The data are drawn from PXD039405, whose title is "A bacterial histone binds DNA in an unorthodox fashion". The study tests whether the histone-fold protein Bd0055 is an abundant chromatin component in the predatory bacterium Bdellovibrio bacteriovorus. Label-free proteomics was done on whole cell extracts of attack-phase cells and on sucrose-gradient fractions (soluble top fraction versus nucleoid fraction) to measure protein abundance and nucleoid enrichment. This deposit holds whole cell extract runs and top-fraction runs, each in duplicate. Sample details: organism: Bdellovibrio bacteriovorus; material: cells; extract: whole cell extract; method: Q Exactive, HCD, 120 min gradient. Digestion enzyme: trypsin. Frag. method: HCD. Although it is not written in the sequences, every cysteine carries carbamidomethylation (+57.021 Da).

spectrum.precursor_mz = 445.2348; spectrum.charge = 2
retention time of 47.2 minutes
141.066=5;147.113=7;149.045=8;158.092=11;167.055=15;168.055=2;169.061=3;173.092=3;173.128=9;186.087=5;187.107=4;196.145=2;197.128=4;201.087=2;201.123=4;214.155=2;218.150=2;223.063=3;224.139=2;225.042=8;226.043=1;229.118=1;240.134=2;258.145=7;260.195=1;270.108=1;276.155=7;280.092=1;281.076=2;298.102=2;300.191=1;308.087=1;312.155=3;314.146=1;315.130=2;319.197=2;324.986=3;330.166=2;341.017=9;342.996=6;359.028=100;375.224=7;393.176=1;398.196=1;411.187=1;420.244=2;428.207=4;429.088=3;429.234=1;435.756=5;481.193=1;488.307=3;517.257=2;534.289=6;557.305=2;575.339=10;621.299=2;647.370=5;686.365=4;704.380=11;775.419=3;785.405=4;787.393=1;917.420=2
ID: NAESLVEK (0.99)
Modifications: none
Chemical formula: C37H64N10O15
Backbone bonds with an ion: 7 of 7
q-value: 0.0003
Protein: UDP-N-acetylglucosamine--N-acetylmuramyl-(pentapeptide) pyrophosphoryl-undecaprenol N-acetylglucosamine transferase (murG, Q6MIG1)
Position in protein: 295-302
Order taken from the database: none
Peaks accounted for:
a2 158.092
y6 704.380
y5 575.339
y3 375.224
y2 276.155
y1 147.113
y2-18 258.145
b2 186.087
y6-18 686.365
b2-17 169.061
y7 775.419
y4 488.307
int ESL-18 312.155
int ESL 330.166
b3-17 298.102
b3 315.130
int SLV 300.191
int ESLV 429.234
Looks chimeric with: QLINTTAK (2+, m/z 444.76): y2 218.150, y3 319.197, y4 420.244, y5 534.289, y6 647.370